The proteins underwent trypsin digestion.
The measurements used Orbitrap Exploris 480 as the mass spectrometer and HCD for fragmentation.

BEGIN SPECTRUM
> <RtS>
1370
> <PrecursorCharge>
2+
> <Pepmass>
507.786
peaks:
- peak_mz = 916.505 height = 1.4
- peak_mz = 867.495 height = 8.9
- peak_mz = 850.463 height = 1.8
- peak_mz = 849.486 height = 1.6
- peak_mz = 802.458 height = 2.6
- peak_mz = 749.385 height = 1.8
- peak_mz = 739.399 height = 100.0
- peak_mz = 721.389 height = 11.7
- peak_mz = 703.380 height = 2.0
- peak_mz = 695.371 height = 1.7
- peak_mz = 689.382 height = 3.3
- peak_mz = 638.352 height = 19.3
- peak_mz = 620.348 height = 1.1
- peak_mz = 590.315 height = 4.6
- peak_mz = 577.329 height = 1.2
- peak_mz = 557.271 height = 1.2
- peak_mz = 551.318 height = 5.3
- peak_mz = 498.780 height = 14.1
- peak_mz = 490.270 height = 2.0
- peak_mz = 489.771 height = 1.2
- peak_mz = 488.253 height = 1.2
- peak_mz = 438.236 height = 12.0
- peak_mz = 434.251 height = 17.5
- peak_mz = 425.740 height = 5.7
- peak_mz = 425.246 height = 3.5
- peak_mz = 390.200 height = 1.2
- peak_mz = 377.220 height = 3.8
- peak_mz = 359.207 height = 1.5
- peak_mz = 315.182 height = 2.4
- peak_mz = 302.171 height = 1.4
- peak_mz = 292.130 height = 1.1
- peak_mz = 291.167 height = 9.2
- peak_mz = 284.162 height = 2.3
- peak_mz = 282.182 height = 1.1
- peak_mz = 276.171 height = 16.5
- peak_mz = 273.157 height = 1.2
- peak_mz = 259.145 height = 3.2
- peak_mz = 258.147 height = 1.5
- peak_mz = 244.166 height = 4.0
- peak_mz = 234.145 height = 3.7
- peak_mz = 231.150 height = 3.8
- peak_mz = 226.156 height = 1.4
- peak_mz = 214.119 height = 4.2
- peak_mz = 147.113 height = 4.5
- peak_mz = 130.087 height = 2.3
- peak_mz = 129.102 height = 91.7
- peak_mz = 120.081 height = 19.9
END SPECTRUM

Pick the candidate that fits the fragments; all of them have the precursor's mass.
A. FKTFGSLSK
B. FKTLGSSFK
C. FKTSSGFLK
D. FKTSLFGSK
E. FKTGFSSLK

D. Matching the b and y ions to the spectrum gives 8 for A, 8 for B, 8 for C, 12 for D and 8 for E.

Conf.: 0.99
What each peak is:
m/z 120.081: imm. F
m/z 129.102: y1-H2O+
m/z 130.087: y1-NH3+
m/z 147.113: y1+
m/z 234.145: y2+
m/z 259.145: b2-NH3+
m/z 273.157: y3-H2O+
m/z 276.171: b2+
m/z 284.162: internal-TSL-H2O
m/z 291.167: y3+
m/z 292.130: internal-FGS
m/z 302.171: internal-TSL
m/z 359.207: b3-H2O+
m/z 377.220: b3+
m/z 425.246: y8-H2O++
m/z 425.740: y8-NH3++
m/z 434.251: y8++
m/z 438.236: y4+
m/z 498.780: precursor-H2O++
m/z 551.318: y5+
m/z 577.329: b5+
m/z 638.352: y6+
m/z 721.389: y7-H2O+
m/z 739.399: y7+
m/z 849.486: y8-H2O+
m/z 850.463: y8-NH3+
m/z 867.495: y8+